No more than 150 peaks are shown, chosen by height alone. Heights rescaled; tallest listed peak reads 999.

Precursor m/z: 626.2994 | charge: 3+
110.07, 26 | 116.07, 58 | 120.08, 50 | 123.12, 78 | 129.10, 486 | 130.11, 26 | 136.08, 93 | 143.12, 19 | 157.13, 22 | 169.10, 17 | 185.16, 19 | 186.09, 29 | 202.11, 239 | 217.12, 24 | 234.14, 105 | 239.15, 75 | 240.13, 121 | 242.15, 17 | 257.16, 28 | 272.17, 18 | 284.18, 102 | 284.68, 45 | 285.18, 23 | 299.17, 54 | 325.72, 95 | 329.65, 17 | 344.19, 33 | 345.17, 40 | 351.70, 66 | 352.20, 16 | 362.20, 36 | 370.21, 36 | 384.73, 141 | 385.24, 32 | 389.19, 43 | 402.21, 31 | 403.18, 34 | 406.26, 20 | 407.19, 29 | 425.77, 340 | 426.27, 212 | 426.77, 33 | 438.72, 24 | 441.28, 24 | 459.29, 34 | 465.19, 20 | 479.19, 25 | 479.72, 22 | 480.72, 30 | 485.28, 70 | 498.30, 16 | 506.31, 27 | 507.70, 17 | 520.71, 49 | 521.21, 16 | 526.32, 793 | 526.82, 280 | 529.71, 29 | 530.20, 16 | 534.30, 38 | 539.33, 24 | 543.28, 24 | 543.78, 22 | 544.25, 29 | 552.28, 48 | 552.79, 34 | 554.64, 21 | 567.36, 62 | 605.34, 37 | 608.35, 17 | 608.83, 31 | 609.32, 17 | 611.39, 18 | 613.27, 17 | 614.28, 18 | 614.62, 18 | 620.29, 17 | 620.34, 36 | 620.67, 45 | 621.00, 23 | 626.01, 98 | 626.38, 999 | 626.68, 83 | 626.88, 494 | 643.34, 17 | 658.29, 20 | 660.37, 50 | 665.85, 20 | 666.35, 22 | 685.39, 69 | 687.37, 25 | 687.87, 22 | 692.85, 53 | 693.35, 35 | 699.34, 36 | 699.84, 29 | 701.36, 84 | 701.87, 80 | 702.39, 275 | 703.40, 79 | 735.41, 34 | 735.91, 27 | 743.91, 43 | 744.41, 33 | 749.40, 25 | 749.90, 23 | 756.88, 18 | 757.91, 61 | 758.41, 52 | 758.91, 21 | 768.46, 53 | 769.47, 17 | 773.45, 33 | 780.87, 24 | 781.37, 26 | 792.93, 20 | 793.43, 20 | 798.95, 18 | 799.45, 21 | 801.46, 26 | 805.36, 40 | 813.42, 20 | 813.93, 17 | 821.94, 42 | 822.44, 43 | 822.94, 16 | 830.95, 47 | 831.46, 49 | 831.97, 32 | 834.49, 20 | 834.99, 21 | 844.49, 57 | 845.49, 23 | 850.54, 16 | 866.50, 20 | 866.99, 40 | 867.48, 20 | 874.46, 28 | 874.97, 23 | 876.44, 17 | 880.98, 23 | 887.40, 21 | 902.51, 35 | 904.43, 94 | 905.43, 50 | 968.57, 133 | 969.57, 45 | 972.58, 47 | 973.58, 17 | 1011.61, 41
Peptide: QSTYDQDHTVPAYVPR (high, 90%)
Modifications: none
Molecular formula: C82H121N23O28
Theoretical neutral mass: 1875.8751 Da
Explained intensity: 10%
Protein match: Target of Nesh-SH3 (ABI3BP, Q7Z7G0)
Location: 223-238
Precursor neutral mass: 1875.876 Da
Peak identities: H immonium = 110.07, Y immonium = 136.08, y2 = 272.17, y6++ = 351.70, y6++ isotope = 352.20, b8-H2O++ = 479.19, b9-H2O++ = 529.71, b9-NH3++ = 530.20, y4 = 534.30, y5 = 605.34, parent-H2O+++ = 620.29, y12++ = 699.34, y12++ isotope = 699.84, y6 = 702.39, y6 isotope = 703.40, y13++ = 780.87, y13++ isotope = 781.37, y7 = 801.46, y8 = 902.51
Probable co-eluting peptide: KYDHNFVKAINAIQKS (3+), giving y2 = 234.14, y3 = 362.20, b3 = 407.19, b4 = 544.25, b5 = 658.29, y6 = 660.37, y7 = 773.45, b6 = 805.36, y8 = 844.49, b7 = 904.43, y9 = 972.58

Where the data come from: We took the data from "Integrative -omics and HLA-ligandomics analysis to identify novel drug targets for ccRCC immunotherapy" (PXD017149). Sampled organism(s): Homo sapiens. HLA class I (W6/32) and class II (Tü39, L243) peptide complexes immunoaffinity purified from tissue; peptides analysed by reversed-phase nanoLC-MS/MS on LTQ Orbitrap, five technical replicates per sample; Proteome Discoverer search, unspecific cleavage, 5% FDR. The sample: material: tumor tissue; clinical group: clear cell renal cell carcinoma; extract: HLA class II peptides (Tü39 and L243 immunoprecipitation). The experiment did not involve protease digestion of the sample. Recorded with HCD fragmentation (instrument: LTQ Orbitrap).